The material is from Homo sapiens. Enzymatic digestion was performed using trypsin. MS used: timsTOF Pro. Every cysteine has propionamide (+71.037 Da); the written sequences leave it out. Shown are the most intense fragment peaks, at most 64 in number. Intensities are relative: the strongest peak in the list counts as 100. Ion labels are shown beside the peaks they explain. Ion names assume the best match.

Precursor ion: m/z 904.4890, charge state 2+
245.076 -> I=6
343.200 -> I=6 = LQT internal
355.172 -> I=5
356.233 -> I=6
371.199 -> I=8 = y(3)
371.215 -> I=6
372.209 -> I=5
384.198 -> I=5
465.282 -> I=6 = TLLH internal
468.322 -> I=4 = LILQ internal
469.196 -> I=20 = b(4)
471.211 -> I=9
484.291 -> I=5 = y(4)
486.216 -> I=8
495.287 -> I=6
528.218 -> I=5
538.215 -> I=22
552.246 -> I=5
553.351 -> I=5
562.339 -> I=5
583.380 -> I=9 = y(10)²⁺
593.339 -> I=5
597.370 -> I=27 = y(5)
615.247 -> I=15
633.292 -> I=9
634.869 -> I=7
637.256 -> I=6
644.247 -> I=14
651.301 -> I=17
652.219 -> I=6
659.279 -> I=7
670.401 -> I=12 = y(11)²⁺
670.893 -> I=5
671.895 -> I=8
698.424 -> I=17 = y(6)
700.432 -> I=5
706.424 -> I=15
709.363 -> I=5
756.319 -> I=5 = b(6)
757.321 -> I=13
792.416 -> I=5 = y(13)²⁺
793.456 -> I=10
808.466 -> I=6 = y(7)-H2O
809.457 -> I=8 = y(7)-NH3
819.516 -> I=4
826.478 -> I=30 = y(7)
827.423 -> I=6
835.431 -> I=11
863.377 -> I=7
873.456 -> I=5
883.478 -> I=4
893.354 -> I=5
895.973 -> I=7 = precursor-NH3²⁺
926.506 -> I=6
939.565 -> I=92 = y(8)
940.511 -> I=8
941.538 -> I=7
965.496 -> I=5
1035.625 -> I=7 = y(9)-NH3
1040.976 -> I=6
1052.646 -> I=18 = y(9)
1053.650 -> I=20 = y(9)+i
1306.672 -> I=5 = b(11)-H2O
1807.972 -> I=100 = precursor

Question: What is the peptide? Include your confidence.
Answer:
1) [Gln->pyro-Glu]-QLEDCLILQTLLHSK [secure]

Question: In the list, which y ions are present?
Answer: y3, y4, y5, y6, y7, y8, y9, y10, y11 and y13.

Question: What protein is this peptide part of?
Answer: Rab3 GTPase-activating protein non-catalytic subunit (RAB3GAP2, Q9H2M9), residues 892 to 906.

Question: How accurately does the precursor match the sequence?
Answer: The mass error is +4.7 ppm, as the calculated m/z is 904.4848.